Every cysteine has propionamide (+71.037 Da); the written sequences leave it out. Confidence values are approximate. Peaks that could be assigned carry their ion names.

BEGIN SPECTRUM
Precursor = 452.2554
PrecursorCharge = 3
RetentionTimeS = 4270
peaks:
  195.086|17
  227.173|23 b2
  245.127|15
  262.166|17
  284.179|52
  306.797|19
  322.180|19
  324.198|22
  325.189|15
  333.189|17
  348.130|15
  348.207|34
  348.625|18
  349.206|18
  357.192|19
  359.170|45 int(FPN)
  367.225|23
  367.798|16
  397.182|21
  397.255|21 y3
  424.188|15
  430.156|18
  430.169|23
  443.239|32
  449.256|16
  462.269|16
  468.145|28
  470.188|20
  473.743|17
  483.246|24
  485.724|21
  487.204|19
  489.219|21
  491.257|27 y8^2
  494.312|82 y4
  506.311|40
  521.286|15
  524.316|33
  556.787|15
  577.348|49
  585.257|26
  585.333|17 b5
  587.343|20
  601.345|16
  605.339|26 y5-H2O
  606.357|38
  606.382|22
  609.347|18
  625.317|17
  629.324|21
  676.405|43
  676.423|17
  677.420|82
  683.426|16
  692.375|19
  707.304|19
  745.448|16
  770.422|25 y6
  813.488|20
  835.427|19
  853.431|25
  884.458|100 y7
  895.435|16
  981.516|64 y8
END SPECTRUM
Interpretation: LIFPNFEPLHK (prob. 99%)
Modified residues: none | Share of listed intensity explained: 26% | Protein: FERM, ARHGEF and pleckstrin domain-containing protein 1 (FARP1, Q9Y4F1) | Location: 583-593 | Species: Homo sapiens | Observed mass: 1353.744 Da | Residues the ladder does not order: F6-E7, L9-K11

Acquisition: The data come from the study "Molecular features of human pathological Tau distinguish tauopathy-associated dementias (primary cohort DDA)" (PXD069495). organism=Homo sapiens. The sample: material: cerebral cortex; clinical group: chronic traumatic encephalopathy; extract: sarkosyl-insoluble fraction. Proteolysis was carried out with trypsin. Analysis was carried out on timsTOF Pro.